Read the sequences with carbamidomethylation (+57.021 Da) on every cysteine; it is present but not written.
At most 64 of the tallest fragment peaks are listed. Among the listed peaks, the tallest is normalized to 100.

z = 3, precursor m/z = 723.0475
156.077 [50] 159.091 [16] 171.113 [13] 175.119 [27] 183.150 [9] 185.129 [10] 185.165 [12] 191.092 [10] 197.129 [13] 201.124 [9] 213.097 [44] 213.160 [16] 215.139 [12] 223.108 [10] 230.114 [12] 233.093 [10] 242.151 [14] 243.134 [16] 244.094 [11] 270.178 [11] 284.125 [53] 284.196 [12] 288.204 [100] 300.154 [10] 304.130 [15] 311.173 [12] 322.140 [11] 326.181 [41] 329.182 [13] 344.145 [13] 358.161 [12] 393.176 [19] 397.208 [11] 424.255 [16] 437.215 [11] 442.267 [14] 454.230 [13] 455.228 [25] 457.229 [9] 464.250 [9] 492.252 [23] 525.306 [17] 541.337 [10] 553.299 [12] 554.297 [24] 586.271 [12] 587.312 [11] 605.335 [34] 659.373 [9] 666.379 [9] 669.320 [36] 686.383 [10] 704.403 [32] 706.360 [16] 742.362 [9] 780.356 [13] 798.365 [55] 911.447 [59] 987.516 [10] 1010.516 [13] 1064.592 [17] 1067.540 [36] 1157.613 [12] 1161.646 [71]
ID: YSAAVLVPDALGVLEDVEIGH
Certainty: 99%
Modified residues: none
Chemical formula: C98H155N23O32
Share of listed intensity explained: 69%
Cleavages seen: 16 of 20
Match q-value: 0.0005
From protein: Major membrane protein I (mmpI3, A0ABY3YTV6)
Position in protein: 452-472
Termini: one end was not made by the enzyme
Order not fixed by the main ion series: Y1-A3, P8-A10
Fragment matches: {"y(8)": 911.447, "y(7)": 798.365, "PDA internal": 284.125, "y(1)": 156.077, "y(2)": 213.097, "y(3)": 326.181, "y(10)": 1067.540, "y(6)": 669.320, "b(6)": 605.335, "b(7)": 704.403, "y(4)": 455.228, "y(5)": 554.297, "b(5)": 492.252, "b(4)": 393.176, "VL internal": 213.160, "LE internal": 243.134, "b(3)-H2O": 304.130, "AAV internal": 242.151, "AV internal": 171.113, "y(9)": 1010.516, "SAAV internal": 329.182, "EDV internal": 344.145, "PDALG internal": 454.230, "VP internal": 197.129, "y(7)-H2O": 780.356, "PDALGV internal": 553.299, "VL-CO internal": 185.165, "AVL internal": 284.196, "LE-CO internal": 215.139, "b(12)": 1157.613, "SAA internal": 230.114, "LED internal": 358.161, "b(3)": 322.140, "y(4)-H2O": 437.215, "PDAL internal": 397.208, "b(6)-H2O": 587.312, "b(10)": 987.516, "AL internal": 185.129, "b(7)-H2O": 686.383, "b(2)-H2O": 233.093, "DAL internal": 300.154, "a(2)": 223.108, "a(5)": 464.250, "VLED internal": 457.229}

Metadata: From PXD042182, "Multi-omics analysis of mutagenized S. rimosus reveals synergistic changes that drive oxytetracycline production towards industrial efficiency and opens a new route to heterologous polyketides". Taxon: Streptomyces rimosus subsp. rimosus. Experimental condition: material: cells. Digestion protease: trypsin. Acquisition instrument: Q Exactive HF. Note that fragments of known charge are reported as if singly charged.